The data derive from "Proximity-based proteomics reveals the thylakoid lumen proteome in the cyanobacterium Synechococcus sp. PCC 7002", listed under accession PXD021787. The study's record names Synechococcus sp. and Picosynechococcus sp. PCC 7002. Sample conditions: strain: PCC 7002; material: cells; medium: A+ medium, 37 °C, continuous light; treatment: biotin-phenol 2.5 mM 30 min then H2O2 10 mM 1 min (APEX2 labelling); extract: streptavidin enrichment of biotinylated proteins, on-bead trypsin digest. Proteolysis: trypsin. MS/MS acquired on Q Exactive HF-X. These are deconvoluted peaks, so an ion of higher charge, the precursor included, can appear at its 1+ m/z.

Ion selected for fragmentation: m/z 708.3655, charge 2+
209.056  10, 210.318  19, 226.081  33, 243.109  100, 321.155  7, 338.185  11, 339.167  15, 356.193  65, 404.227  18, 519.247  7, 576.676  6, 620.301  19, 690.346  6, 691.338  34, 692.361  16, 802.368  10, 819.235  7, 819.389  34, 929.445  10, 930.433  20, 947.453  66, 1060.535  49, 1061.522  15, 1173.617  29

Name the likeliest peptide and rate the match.
NQLLQQATDQTR
Estimated probability: 0.99

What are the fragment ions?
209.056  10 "n/a", 210.318  19 "n/a", 226.081  33 "b2-NH3", 243.109  100 "b2", 321.155  7 "n/a", 338.185  11 "b3-H2O", 339.167  15 "b3-NH3", 356.193  65 "b3", 404.227  18 "y3", 519.247  7 "y4", 576.676  6 "n/a", 620.301  19 "y5", 690.346  6 "n/a", 691.338  34 "y6", 692.361  16 "n/a", 802.368  10 "y7-NH3", 819.235  7 "n/a", 819.389  34 "y7", 929.445  10 "y8-H2O", 930.433  20 "y8-NH3", 947.453  66 "y8", 1060.535  49 "y9", 1061.522  15 "n/a", 1173.617  29 "y10"

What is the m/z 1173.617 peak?
The peak at m/z 1173.617 comes from y10, that is, the last 10 residues (LLQQATDQTR), charge 1+.

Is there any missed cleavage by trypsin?
No site was missed.